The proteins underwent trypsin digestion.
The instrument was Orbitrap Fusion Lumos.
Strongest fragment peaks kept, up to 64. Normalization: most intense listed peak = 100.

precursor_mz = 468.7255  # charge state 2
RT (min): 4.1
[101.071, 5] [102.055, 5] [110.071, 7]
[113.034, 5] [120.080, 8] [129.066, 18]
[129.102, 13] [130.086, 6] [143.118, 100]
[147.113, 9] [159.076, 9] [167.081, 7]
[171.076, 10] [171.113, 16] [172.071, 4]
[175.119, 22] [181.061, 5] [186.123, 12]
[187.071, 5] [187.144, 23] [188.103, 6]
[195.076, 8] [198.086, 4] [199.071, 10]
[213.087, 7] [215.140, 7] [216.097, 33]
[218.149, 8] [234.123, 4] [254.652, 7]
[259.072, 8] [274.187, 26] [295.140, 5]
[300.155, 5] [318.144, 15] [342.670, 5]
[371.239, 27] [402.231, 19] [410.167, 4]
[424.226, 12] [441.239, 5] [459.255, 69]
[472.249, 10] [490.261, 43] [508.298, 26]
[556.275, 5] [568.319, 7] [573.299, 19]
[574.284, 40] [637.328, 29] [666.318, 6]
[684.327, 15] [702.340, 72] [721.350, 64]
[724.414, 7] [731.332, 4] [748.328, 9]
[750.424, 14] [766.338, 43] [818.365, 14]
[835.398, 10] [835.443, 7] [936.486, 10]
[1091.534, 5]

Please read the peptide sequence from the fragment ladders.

Precursor: m/z 468.7255; charge: 2+; neutral mass: 935.436 Da.

Here is the y series, read from the C-terminus and starting from water plus a proton (19.018):
y1 147.113: +128.095 = K
y2 218.149: +71.036 = A
y4 402.231: +184.082 = a mass that would fit P + S
y5 459.255: +57.024 = G
y6 574.284: +115.029 = D
y7 721.350: +147.066 = F
y8 835.398: +114.048 = N
Interval from the last y ion to the full peptide (MH+): 101.05 = T

Sequence with mass gaps: TNFDG<gap 184.082>AK.

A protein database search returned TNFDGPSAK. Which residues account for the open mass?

184.082: PS, 184.085 by calculation
Its calculated mass is 935.435 Da, and the precursor gives 935.436.

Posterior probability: 99%
Fragment matches: y(5) (459.26), y(7) (721.35), y(6) (574.28), b(2) (216.10), y(4) (402.23), y(8)-NH3 (818.37), y(1)-H2O (129.10), y(8) (835.40), b(2)-NH3 (199.07), y(1) (147.11), Imm-F (120.08), y(2) (218.15), a(2) (188.10), y(1)-NH3 (130.09), y(6)-H2O (556.28), b(2)-H2O (198.09)